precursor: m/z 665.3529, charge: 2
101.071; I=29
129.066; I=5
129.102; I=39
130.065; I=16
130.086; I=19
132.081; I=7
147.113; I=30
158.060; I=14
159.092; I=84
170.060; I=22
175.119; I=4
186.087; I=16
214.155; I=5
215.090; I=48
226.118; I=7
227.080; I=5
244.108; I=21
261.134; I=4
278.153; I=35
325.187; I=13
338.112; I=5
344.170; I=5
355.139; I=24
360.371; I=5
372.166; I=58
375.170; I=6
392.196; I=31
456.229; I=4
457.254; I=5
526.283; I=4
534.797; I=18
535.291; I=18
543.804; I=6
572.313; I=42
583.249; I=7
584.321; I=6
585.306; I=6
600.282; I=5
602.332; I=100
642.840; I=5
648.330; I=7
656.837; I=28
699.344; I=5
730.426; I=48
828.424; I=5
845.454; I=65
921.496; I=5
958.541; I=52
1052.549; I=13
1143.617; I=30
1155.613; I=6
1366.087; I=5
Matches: not identified
Measured neutral mass: 1328.691 Da

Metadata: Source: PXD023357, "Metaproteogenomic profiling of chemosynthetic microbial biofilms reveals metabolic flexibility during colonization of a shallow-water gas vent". Sample details: organism: microbial mat metagenome (Epsilon- and Gammaproteobacteria); material: filamentous microbial biofilm; setting: shallow-water marine gas vent, about 3 m depth; extract: total protein, Laemmli buffer and urea, in-gel trypsin digest; method: label-free nanoLC-MS/MS, C18, Q Exactive HF, data-dependent acquisition. Enzyme: trypsin.